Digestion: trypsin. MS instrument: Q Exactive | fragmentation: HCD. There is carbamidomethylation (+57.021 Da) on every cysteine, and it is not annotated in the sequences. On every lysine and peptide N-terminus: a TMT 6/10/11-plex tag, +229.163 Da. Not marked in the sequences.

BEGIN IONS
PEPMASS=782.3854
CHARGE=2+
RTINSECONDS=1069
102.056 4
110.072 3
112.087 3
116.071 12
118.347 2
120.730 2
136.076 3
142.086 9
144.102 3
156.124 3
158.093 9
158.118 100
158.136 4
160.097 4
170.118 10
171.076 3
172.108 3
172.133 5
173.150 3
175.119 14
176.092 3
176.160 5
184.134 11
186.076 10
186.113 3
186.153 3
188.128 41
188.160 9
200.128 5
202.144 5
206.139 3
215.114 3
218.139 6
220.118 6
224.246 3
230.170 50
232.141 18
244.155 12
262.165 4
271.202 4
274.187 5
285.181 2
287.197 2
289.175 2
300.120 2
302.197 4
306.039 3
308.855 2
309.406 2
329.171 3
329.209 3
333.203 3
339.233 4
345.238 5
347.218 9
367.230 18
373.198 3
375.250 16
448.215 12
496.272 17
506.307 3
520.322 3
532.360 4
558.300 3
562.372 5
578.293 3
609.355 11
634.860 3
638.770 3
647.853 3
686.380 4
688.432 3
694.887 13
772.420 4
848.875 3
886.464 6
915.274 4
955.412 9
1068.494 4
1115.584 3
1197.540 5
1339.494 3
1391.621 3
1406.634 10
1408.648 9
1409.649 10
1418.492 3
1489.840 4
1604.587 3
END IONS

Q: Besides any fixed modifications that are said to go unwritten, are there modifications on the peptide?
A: No, none.

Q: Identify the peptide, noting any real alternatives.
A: HELYNTESEGR
Chance of being right: 99%

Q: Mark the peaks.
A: 175.119 -> y1, 232.141 -> y2, 448.215 -> y4, 955.412 -> y8, 1068.494 -> y9, 1197.540 -> y10, 367.230 -> b1, 496.272 -> b2, 609.355 -> b3, 772.420 -> b4, 886.464 -> b5, 158.093 -> y1-NH3, 215.114 -> y2-NH3, 339.233 -> a1, 102.056 -> immonium E, 110.072 -> immonium H, 112.087 -> immonium R-NH3, 136.076 -> immonium Y, 230.170 -> tag ion

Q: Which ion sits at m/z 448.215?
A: Peak m/z 448.215 -> y4: the last 4 residues (SEGR), charge 1+.

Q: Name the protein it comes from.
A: Nicotinamide/nicotinic acid mononucleotide adenylyltransferase 1 (Nmnat1, Q9EPA7), residues 252 to 262 (not unique: other genes encoding it, 1).

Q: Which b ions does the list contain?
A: b1, b2, b3, b4 and b5.

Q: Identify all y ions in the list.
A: y1, y2, y4, y8, y9 and y10.